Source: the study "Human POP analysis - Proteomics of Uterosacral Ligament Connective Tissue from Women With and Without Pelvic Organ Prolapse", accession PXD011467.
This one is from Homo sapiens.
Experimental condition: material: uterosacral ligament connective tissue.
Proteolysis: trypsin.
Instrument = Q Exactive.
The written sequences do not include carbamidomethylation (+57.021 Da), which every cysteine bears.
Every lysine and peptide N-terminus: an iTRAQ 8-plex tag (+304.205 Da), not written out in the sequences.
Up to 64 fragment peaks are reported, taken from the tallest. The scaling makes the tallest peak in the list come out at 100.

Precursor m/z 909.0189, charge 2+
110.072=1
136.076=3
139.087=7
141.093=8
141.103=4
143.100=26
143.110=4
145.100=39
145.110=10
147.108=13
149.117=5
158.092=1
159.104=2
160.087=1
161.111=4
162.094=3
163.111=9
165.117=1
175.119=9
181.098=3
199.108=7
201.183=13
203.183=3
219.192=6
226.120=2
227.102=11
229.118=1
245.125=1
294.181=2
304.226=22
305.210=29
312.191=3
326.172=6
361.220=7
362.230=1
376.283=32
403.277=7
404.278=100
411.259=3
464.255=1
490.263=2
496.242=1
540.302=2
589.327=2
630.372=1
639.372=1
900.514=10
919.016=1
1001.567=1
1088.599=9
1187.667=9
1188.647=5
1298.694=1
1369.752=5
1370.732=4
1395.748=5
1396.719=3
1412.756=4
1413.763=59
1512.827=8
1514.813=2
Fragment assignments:
175.119	y1 +R
361.220	y3 +VS
490.263	y4 +E
589.327	y5 +V
900.514	y8 +PTL
1001.567	y9 +T
1088.599	y10 +S
1187.667	y11 +V
1413.763	y13 +PQ(deam)
404.278	b1 +V
630.372	b3 +PQ(deam)
158.092	y1-NH3
245.125	y2-NH3
1298.694	y12-H2O
1395.748	y13-H2O
1396.719	y13-NH3
376.283	a1
181.098	internal-TP-H2O
199.108	internal-TP
227.102	internal-PQ(deam)
229.118	internal-Q(deam)V
294.181	internal-PTL-H2O
312.191	internal-PTL
326.172	internal-PQ(deam)V
411.259	internal-PTLV
540.302	internal-PTLVE
639.372	internal-PTLVEV
Ranked matches:
1. VPQ(deam)VSTPTLVEVSR	95%
Modifications: deamidation on Q3
Chemical formula: C73[13C]7H137N20[15N]O26
Calculated mass: 1816.0249 Da
Intensity explained: 54%
Backbone bonds with an ion: 9 of 13
Neutral mass: 1816.023 Da
Stretches of unproven order: P2-Q3, P7-L9, V12-S13